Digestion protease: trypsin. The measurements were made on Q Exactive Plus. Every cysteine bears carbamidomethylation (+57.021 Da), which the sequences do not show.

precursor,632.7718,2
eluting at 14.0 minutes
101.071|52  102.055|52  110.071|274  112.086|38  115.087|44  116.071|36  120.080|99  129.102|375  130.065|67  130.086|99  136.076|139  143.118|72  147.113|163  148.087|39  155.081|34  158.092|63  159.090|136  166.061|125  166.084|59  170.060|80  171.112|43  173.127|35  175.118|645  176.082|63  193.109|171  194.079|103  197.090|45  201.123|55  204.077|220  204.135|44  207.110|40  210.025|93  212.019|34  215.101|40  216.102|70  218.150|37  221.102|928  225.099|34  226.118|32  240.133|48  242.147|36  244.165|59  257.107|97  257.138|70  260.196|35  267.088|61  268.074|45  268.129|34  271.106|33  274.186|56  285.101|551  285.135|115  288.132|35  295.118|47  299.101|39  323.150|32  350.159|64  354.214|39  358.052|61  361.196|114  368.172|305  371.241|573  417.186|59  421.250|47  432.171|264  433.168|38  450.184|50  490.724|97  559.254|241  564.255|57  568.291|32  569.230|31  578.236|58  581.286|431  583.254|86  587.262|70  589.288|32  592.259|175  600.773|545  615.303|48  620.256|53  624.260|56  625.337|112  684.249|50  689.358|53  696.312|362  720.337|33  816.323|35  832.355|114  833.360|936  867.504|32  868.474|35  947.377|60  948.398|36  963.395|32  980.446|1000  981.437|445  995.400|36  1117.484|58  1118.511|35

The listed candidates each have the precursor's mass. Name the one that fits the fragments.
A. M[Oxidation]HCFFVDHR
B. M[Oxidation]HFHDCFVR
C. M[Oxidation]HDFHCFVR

(B)
In terms of matched b and y ions, the counts are 6 for A, 15 for B and 10 for C.

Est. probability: 99%
Peak identities:
175.118	y1
274.186	y2
421.250	y3
581.286	y4
696.312	y5
833.360	y6
417.186	y6^2
980.446	y7
490.724	y7^2
1117.484	y8
559.254	y8^2
285.101	b2
432.171	b3
569.230	b4
684.249	b5
158.092	y1-NH3
564.255	y4-NH3
963.395	y7-NH3
221.102	b2-CH4SO
267.088	b2-H2O
368.172	b3-CH4SO
620.256	b5-CH4SO
257.107	a2
600.773	precursor-CH4SO^2
624.260	precursor-NH3^2
257.138	int HF-CO
285.135	int HF
110.071	imm. H
112.086	imm. R-NH3
120.080	imm. F